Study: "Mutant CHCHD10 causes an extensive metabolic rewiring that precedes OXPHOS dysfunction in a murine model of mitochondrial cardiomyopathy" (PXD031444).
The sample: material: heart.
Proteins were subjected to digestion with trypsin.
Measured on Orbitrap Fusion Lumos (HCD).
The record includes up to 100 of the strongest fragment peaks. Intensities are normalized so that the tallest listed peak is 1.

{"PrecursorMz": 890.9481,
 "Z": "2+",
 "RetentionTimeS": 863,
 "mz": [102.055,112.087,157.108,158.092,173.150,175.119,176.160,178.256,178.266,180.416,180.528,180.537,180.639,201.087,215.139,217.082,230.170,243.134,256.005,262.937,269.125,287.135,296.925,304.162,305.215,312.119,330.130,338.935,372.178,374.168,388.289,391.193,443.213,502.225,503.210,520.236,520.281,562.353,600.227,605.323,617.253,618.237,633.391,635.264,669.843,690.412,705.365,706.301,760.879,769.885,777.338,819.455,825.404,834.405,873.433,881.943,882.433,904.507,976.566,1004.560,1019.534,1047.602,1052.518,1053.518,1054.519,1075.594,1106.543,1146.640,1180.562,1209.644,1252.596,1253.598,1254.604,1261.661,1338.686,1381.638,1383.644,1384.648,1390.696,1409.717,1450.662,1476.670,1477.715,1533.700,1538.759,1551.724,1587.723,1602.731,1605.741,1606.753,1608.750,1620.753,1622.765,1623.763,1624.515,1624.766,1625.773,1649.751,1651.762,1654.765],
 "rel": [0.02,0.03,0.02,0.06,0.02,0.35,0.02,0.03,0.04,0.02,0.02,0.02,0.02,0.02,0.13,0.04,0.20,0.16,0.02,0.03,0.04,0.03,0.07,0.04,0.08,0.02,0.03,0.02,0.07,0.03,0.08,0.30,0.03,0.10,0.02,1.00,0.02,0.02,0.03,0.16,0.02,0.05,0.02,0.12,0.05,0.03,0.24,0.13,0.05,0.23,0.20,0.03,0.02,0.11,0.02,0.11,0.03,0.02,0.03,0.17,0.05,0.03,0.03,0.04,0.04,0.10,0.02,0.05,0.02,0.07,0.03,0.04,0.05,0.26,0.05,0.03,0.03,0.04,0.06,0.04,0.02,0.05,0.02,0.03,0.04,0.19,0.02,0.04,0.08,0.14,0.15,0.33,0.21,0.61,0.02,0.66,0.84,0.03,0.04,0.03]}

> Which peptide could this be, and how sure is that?
LEEAEK[+304.2071]AADESER (prob. 99%)

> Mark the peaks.
520.236 [y4] | 175.119 [y1] | 391.193 [y3] | 1261.661 [b9] | 705.365 [y10^2] | 769.885 [y11^2] | 777.338 [y7] | 1004.560 [b6] | 605.323 [y8^2] | 243.134 [b2] | 215.139 [a2] | 706.301 [y6] | 635.264 [y5] | 881.943 [p-18^2] | 834.405 [y12^2] | 502.225 [y4-18] | 1075.594 [b7] | 305.215 [tag ion] | 372.178 [b3] | 1209.644 [y8] | 1390.696 [b10] | 158.092 [y1-17] | 1146.640 [b8] | 1338.686 [y9] | 760.879 [y11-18^2] | 669.843 [y9^2] | 618.237 [y5-17] | 1538.759 [y11] | 217.082 [int(ES)] | 1409.717 [y10] | 304.162 [y2] | 882.433 [p-17^2] | 112.087 [imm(R-17)] | 287.135 [y2-17] | 690.412 [int(K[+304.2071]AAD)] | 374.168 [y3-17] | 330.130 [int(EEA)] | 976.566 [a6] | 443.213 [b4] | 1047.602 [a7] | 633.391 [int(AEK[+304.2071])] | 562.353 [int(EK[+304.2071])] | 312.119 [int(EEA-18)] | 102.055 [imm(E)] | 503.210 [y4-17] | 157.108 [y1-18] | 201.087 [int(EA)] | 617.253 [y5-18] | 825.404 [y12-18^2]

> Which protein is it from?
Tropomyosin beta chain (Tpm2, P58774), residues 113 to 125; the same sequence is also encoded elsewhere (other genes: 4).